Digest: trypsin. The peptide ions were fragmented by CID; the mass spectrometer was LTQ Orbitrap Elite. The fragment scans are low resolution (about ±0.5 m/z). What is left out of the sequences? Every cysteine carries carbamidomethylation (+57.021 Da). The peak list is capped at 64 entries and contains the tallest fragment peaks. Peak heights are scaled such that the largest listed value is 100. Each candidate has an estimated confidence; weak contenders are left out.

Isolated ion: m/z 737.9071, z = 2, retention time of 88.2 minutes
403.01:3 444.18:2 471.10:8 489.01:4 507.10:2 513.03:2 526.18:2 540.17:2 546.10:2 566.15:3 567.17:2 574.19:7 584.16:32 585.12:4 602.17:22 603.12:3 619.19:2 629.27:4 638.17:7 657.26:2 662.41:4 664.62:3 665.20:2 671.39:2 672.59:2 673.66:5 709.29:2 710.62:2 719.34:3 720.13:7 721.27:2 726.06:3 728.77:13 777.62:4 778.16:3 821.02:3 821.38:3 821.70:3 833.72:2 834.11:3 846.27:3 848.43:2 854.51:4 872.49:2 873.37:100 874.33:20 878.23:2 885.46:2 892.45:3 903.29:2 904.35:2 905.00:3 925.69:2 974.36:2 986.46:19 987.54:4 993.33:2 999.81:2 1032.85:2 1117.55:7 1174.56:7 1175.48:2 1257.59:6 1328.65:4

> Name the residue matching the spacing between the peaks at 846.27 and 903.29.
Gap of 57.02 observed, consistent with residue mass 57.02 for glycine (G).

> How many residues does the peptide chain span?
Number of residues: 15.

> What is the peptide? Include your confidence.
GAATGMLPFGQLIAK
Conf.: 0.99
Other possibilities: none

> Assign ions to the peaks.
444.18 y4
629.27 y6 +GQ
873.37 y8 +PF
986.46 y9 +L
1117.55 y10 +M
1174.56 y11 +G
489.01 b6
602.17 b7 +L
846.27 b9 +PF
903.29 b10 +G
471.10 b6-H2O
584.16 b7-H2O
574.19 a7
728.77 prec-H2O^2
585.12 b7-H2O iso1
603.12 b7 iso1
874.33 y8 iso1
987.54 y9 iso1
1175.48 y11 iso1

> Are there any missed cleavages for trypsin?
None.

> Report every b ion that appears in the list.
b6, b7, b9 and b10.